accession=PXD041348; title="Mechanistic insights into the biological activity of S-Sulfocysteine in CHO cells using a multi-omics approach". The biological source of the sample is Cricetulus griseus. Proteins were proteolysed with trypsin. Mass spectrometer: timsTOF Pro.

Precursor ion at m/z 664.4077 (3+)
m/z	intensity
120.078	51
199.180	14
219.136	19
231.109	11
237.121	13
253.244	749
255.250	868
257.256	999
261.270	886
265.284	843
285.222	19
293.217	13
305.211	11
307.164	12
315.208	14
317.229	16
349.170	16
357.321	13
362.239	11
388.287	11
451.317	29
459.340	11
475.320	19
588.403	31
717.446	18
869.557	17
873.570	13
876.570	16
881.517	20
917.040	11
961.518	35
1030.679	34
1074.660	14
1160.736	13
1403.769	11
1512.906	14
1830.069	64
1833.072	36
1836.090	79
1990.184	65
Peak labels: 120.078 = F immonium, 961.518 = b6, 1030.679 = y3, 588.403 = b3, 451.317 = y1, 475.320 = b2, 717.446 = b4, 362.239 = b1
Proposed peptide: (tmtpro)-GLLEEDFK(tmtpro)K(tmtpro), probable
Mods: a TMTpro tag on the N-terminus, a TMTpro tag on K8 and a TMTpro tag on K9
Formula: C73[13C]21H154N14[15N]6O25
Calculated mass: 1990.1921 Da
Backbone bonds with an ion: 6 of 8
Observed mass: 1990.201 Da
Residues whose order the peaks leave open: E5-D6, F7-K8